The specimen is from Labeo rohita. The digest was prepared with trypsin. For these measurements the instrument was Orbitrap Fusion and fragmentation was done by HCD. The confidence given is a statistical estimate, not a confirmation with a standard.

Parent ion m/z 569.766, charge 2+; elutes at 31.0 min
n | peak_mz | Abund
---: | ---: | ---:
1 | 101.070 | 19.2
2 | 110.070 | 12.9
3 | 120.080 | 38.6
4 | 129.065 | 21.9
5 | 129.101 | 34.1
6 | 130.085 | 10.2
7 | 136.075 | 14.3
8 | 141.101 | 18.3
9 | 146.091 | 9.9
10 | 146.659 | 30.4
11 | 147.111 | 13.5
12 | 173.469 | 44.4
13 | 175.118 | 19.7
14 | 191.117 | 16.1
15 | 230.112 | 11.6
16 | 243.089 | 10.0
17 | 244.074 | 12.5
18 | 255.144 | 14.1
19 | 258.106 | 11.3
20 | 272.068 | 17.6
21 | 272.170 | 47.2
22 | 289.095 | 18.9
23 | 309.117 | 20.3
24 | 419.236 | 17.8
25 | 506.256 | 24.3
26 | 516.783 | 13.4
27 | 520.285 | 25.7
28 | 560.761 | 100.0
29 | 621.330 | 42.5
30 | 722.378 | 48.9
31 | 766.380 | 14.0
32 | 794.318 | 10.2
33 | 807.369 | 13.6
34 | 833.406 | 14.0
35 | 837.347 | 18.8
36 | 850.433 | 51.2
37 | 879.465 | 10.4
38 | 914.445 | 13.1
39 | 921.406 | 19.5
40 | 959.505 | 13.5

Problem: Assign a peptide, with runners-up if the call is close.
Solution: QC(cam)QTTTFPR [90%]

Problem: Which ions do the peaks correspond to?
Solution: 560.76 is precursor-H2O++, 850.43 is y7, 722.38 is y6, 272.17 is y2, 621.33 is y5, 120.08 is immonium F, 520.29 is y4, 175.12 is y1, 101.07 is a1, 289.10 is b2, 419.24 is y3, 272.07 is b2-NH3, 255.14 is y2-NH3, 833.41 is y7-NH3, 230.11 is internal QT

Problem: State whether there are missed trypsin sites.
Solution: None.

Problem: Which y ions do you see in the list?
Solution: y1, y2, y3, y4, y5, y6 and y7.

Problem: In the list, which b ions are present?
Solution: b2.

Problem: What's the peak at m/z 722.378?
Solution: Assignment for m/z 722.378: y6, i.e. the last 6 residues (TTTFPR), charge 1+.